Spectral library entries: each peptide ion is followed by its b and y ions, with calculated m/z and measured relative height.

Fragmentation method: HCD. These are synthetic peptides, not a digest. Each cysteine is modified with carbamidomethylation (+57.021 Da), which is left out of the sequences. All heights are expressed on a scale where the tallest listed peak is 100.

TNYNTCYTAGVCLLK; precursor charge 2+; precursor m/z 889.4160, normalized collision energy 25
147.113 16 y1+
216.098 81 b2+
260.197 14 y2+
373.281 10 y3+
379.161 48 b3+
493.204 21 b4+
533.312 53 y4+
594.252 23 b5+
632.380 9 y5+
643.318 5 y11++
689.401 61 y6+
754.282 6 b6+
760.439 45 y7+
781.871 34 y13++
861.486 80 y8+
1024.550 84 y9+
1184.580 100 y10+
1285.628 78 y11+
1399.671 74 y12+
1562.734 26 y13+

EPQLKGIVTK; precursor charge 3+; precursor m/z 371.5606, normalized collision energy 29
147.113 66 y1+
174.118 5 y3++
248.160 100 y2+
323.218 34 y6++
347.229 71 y3+
379.760 20 y7++
443.790 2 y8++
460.313 11 y4+
492.316 5 y9++
517.334 92 y5+
645.429 25 y6+
758.513 2 y7+

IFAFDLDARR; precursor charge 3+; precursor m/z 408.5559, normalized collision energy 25
166.114 1 y2++
175.119 3 y1+
201.632 7 y3++
259.146 1 y4++
261.160 7 b2+
315.688 11 y5++
331.220 1 y2+
332.197 1 b3+
373.201 3 y6++
402.257 3 y3+
446.735 12 y7++
482.254 100 y8++
517.284 1 y4+
555.788 77 y9++
594.292 1 b5+
630.368 1 y5+
745.395 1 y6+
892.464 1 y7+

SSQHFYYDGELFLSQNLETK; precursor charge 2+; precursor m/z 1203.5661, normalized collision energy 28
248.160 31 y2+
377.203 19 y3+
440.189 64 b4+
490.287 14 y4+
587.257 100 b5+
604.330 25 y5+
732.389 15 y6+
750.321 59 b6+
819.421 69 y7+
913.384 33 b7+
932.505 34 y8+
958.926 9 b16++
1015.468 10 b17++
1028.411 67 b8+
1052.505 61 y17++
1079.573 37 y9+
1079.990 8 b18++
1085.432 4 b9+
1116.534 10 y18++
1192.657 25 y10+
1214.475 23 b10+
1321.700 4 y11+
1327.559 30 b11+
1378.721 57 y12+
1474.627 17 b12+
1493.748 20 y13+
1587.711 16 b13+
1656.812 24 y14+
1819.875 13 y15+
1966.943 5 y16+

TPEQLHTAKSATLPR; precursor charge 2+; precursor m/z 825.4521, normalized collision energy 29
175.119 6 y1+
199.108 10 b2+
272.172 22 y2+
328.150 10 b3+
385.256 6 y3+
456.209 34 b4+
486.303 7 y4+
541.309 37 y10++
557.341 9 y5+
569.293 26 b5+
597.851 17 y11++
644.373 34 y6+
661.881 43 y12++
689.870 2 b13++
706.352 20 b6+
726.402 47 y13++
772.468 24 y7+
774.928 60 y14++
843.505 54 y8+
878.437 10 b8+
944.552 75 y9+
1006.532 7 b9+
1081.611 100 y10+
1093.564 2 b10+
1164.601 3 b11+
1194.695 29 y11+
1265.648 3 b12+
1322.754 9 y12+
1378.733 8 b13+
1451.797 9 y13+

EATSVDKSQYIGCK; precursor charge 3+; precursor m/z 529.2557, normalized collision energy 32
147.113 27 y1+
201.087 25 b2+
302.135 5 b3+
307.143 15 y2+
364.165 83 y3+
477.249 45 y4+
492.253 34 y8++
549.766 98 y9++
599.300 88 y10++
640.312 49 b12++
640.312 49 y5+
642.816 100 y11++
693.340 65 y12++
728.859 14 y13++
768.371 13 y6+
855.403 44 y7+
983.498 7 y8+
1098.525 13 y9+

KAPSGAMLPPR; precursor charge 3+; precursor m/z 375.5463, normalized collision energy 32
175.119 78 y1+
185.116 12 y3++
200.139 2 b2+
241.658 2 y4++
272.172 24 y2+
369.224 100 y3+
441.246 8 b5+
475.760 1 b10++
482.309 26 y4+
512.283 25 b6+
613.349 8 y5+
643.323 17 b7+

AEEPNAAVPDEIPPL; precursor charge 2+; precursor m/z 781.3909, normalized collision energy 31
132.102 1 y1+
201.087 1 b2+
229.155 22 y2+
326.207 100 y3+
330.130 1 b3+
439.292 1 y4+
541.225 1 b5+
612.262 2 b6+
683.299 4 b7+
780.414 4 y7+
782.368 11 b8+
1123.490 1 b11+
1135.599 1 y11+
1236.574 2 b12+

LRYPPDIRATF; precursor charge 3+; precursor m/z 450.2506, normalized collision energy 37
166.086 29 y1+
217.132 3 b3++
265.658 3 b4++
267.134 3 y2+
270.192 64 b2+
371.698 1 b6++
410.222 1 y7++
433.256 100 b3+
458.748 1 y8++
494.272 17 y4+
506.290 12 b8++
530.309 4 b4+
541.809 3 b9++
592.333 3 b10++
607.356 64 y5+
618.330 2 y10++
627.361 1 b5+
722.383 32 y6+
742.388 38 b6+
819.436 20 y7+
855.472 2 b7+

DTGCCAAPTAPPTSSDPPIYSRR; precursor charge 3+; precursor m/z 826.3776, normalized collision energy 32
175.119 7 y1+
217.082 4 b2+
434.134 5 b4+
444.756 45 y7++
665.202 8 b6+
688.352 6 y12++
736.239 11 b7+
736.878 21 y13++
772.397 7 y14++
871.447 91 y16++
888.505 100 y7+
906.966 29 y17++
942.484 17 y18++
1022.499 17 y19++

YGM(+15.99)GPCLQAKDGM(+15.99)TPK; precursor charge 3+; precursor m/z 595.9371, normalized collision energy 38
147.113 47 y1+
221.092 54 b2+
244.166 100 y2+
345.213 16 y3+
368.127 13 b3+
496.247 11 y9++
549.270 34 y5+
552.790 11 y10++
632.805 21 y11++
664.297 40 y6+
681.331 34 y12++
709.842 56 y13++
792.392 36 y7+
863.429 39 y8+
991.488 26 y9+
1104.572 16 y10+

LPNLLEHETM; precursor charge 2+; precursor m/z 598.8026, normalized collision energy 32
150.058 41 y1+
211.144 16 b2+
251.106 37 y2+
325.187 58 b3+
409.232 18 b7++
438.271 28 b4+
473.753 25 b8++
517.208 31 y4+
524.277 34 b9++
542.261 100 y9++
646.250 31 y5+
759.334 35 y6+
817.457 15 b7+
872.418 44 y7+
946.499 15 b8+
986.461 69 y8+
1083.514 29 y9+

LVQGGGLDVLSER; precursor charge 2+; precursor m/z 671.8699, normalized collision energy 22
175.119 2 y1+
213.160 17 b2+
304.162 2 y2+
341.218 21 b3+
391.194 11 y3+
398.240 5 b4+
416.232 1 y7++
455.261 3 b5+
473.254 1 y9++
501.764 1 y10++
504.278 10 y4+
512.283 2 b6+
565.794 100 y11++
603.346 5 y5+
615.328 9 y12++
625.367 3 b7+
718.373 10 y6+
740.394 2 b8+
831.457 3 y7+
839.462 2 b9+
888.479 5 y8+
945.500 7 y9+
952.546 2 b10+
1002.521 28 y10+
1039.578 1 b11+
1130.580 12 y11+
1168.621 1 b12+
1229.648 1 y12+

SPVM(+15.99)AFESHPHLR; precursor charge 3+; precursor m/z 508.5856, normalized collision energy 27
175.119 9 y1+
185.092 29 b2+
213.135 1 y3++
261.661 36 y4++
284.160 15 b3+
288.203 4 y2+
330.190 5 y5++
373.706 23 y6++
425.262 8 y3+
431.196 9 b4+
438.228 7 y7++
501.721 13 b9++
511.762 24 y8++
522.315 100 y4+
547.281 52 y9++
550.247 1 b10++
618.777 2 b11++
620.798 78 y10++
649.301 4 b6+
659.374 4 y5+
670.332 54 y11++
675.319 3 b12++
718.859 6 y12++
746.406 7 y6+
778.344 6 b7+
865.376 5 b8+
875.448 5 y7+
1002.435 3 b9+
1022.517 3 y8+
1093.554 3 y9+